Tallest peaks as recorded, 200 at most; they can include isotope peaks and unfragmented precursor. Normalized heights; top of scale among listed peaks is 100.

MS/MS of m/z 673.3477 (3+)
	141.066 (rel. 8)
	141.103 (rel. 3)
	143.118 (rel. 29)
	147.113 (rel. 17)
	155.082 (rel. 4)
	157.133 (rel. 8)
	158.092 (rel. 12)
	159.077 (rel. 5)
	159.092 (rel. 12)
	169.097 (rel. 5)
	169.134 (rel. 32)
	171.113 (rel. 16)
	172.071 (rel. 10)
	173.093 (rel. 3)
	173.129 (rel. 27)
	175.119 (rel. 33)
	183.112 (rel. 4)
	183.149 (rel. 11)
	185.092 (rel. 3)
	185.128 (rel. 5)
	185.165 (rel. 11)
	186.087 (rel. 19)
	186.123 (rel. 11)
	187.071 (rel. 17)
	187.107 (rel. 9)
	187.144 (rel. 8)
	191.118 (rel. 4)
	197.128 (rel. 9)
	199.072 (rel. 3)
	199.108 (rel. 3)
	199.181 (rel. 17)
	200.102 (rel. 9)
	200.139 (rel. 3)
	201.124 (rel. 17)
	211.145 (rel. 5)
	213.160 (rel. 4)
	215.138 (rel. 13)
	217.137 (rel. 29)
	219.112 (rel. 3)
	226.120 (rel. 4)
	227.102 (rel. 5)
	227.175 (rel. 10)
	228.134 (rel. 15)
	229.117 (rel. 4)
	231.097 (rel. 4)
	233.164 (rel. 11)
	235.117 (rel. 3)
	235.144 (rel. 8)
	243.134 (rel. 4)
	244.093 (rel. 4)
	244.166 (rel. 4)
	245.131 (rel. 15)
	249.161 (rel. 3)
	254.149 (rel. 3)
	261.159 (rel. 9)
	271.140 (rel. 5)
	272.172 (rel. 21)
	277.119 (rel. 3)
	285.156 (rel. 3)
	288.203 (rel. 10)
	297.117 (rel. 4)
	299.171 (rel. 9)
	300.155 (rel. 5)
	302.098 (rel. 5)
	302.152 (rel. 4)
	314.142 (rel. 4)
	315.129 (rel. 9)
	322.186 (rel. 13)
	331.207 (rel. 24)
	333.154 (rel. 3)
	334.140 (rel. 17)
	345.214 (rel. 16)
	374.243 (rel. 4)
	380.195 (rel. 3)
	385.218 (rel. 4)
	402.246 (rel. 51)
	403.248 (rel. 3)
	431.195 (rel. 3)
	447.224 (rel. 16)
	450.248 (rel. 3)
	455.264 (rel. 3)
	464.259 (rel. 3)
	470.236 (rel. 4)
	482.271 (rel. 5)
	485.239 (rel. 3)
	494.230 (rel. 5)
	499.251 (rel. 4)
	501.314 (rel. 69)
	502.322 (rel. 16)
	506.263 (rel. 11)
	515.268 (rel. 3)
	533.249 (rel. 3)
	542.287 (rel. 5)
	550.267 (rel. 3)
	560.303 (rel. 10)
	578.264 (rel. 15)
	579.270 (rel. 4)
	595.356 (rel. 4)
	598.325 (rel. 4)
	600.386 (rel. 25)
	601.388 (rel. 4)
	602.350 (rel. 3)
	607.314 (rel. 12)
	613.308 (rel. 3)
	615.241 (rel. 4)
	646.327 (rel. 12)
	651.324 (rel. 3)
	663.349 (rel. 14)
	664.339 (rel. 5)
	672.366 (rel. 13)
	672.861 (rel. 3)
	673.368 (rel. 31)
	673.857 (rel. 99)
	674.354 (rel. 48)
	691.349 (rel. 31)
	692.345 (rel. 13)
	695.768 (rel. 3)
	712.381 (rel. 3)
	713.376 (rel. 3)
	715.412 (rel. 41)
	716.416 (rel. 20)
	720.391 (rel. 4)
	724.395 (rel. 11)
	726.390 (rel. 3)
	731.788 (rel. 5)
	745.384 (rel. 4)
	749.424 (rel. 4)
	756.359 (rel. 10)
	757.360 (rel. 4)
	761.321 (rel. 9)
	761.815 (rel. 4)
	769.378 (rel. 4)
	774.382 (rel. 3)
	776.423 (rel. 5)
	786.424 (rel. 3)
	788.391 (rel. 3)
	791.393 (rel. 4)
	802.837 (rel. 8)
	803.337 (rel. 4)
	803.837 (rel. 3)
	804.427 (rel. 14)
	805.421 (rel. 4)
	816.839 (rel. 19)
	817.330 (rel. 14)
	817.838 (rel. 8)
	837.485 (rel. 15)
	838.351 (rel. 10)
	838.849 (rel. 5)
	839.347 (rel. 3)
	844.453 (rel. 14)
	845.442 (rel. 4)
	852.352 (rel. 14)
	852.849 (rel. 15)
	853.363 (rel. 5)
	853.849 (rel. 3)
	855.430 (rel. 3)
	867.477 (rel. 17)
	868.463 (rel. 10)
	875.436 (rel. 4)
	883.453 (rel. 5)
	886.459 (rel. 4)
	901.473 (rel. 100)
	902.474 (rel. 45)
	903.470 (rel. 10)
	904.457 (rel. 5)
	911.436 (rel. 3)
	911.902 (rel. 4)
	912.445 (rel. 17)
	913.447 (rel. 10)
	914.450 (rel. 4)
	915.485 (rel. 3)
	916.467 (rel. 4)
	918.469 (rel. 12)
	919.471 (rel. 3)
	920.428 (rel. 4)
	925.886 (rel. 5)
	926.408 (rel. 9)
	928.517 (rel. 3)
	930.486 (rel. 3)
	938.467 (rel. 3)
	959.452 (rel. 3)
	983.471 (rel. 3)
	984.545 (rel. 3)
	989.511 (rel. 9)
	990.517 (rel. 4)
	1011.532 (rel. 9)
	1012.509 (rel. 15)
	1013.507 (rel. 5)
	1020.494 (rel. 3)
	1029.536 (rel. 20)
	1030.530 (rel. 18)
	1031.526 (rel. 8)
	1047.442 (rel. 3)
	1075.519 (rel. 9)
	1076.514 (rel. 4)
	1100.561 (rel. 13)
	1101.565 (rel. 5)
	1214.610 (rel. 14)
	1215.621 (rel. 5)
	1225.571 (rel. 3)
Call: LMGEFLINAQGEDVVAGVR (near certain, 99%)
Mods: none
Theoretical neutral mass: 2017.0303 Da
Bond coverage: 16 of 18
Neutral mass: 2017.021 Da
Residues whose order the peaks leave open: L1-M2, G17-V18
Identified fragments: 143.118 VA-CO internal, 158.092 y(1)-NH3, 159.077 GE-CO internal, 171.113 VA internal, 175.119 y(1), 186.087 NA internal, 187.071 GE internal, 199.181 LI-CO internal, 200.102 AQ internal, 200.139 IN-CO internal, 217.137 a(2), 227.175 LI internal, 228.134 IN internal, 233.164 FL-CO internal, 245.131 b(2), 261.159 FL internal, 277.119 EF internal, 297.117 QGE-H2O internal, 299.171 INA internal, 302.098 GED internal, 302.152 b(3), 315.129 QGE internal, 331.207 y(3), 334.140 GEF internal, 374.243 FLI internal, 385.218 y(4)-NH3, 402.246 y(4), 403.248 y(4) isotope, 431.195 b(4), 447.224 GEFL internal, 501.314 y(5), 502.322 y(5) isotope, 506.263 y(10)-H2O^2, 515.268 y(10)^2, 550.267 a(5), 578.264 b(5), 579.270 b(5) isotope, 600.386 y(6), 601.388 y(6) isotope, 663.349 a(6), 691.349 b(6), 712.381 y(14)-NH3^2, 715.412 y(7), 716.416 y(7) isotope, 786.424 b(7)-H2O, 804.427 b(7), 844.453 y(8), 883.453 y(9)-H2O, 901.473 y(9), 902.474 y(9) isotope, 903.470 y(9) 2nd isotope, 918.469 b(8), 919.471 b(8) isotope, 989.511 b(9), 990.517 b(9) isotope, 1011.532 y(10)-H2O, 1012.509 y(10)-NH3, 1013.507 y(10)-NH3 isotope, 1029.536 y(10), 1030.530 y(10) isotope, 1031.526 y(10) 2nd isotope, 1100.561 y(11), 1101.565 y(11) isotope, 1214.610 y(12), 1215.621 y(12) isotope

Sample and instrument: The digestion used trypsin.